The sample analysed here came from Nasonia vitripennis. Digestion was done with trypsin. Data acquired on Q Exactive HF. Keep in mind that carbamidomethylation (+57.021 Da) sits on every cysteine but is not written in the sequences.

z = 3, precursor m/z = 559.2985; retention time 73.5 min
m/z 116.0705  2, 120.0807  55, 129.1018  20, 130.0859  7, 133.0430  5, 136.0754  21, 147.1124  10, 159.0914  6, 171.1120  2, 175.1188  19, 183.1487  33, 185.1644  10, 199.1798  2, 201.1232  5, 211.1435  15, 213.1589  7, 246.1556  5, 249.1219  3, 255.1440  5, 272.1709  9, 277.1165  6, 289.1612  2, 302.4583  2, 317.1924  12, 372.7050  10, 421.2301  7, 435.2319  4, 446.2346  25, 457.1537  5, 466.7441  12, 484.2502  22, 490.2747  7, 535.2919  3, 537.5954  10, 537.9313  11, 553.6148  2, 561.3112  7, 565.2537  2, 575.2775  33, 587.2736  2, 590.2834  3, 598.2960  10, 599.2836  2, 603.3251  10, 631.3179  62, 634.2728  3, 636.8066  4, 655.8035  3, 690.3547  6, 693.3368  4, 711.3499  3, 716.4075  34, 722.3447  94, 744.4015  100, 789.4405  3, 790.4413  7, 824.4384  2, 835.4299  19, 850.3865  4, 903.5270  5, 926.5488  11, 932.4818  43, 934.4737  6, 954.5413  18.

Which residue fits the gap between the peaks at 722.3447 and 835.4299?
The gap amounts to 113.0852; the matching residue is leucine or isoleucine (L/I) at residue mass 113.0841.

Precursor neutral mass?
That works out to 1674.874 Da: (m/z − 1.00728) × 3.

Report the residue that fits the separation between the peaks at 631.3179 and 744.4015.
Peak-to-peak difference 113.0836; matches leucine or isoleucine (L/I), residue mass 113.0841.

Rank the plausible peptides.
RPTEFLPIFEEAAR - 0.99

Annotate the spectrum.
120.0807 (imm. F), 175.1188 (y1), 183.1487 (LP-CO internal), 211.1435 (LP internal), 246.1556 (y2), 249.1219 (EF-CO internal), 277.1165 (EF internal), 317.1924 (y3), 372.7050 (b6++), 421.2301 (b7++), 446.2346 (y4), 466.7441 (y8++), 484.2502 (b4), 575.2775 (y5), 603.3251 (a5), 631.3179 (b5), 716.4075 (a6), 722.3447 (y6), 744.4015 (b6), 835.4299 (y7), 926.5488 (a8), 932.4818 (y8), 954.5413 (b8)
Likely co-fragmented peptide: HPFDLTLCEAAFPR, charge 3, m/z 558.61; its peaks: 272.1709 (y2), 490.2747 (y4), 561.3112 (y5), 690.3547 (y6), 850.3865 (y7)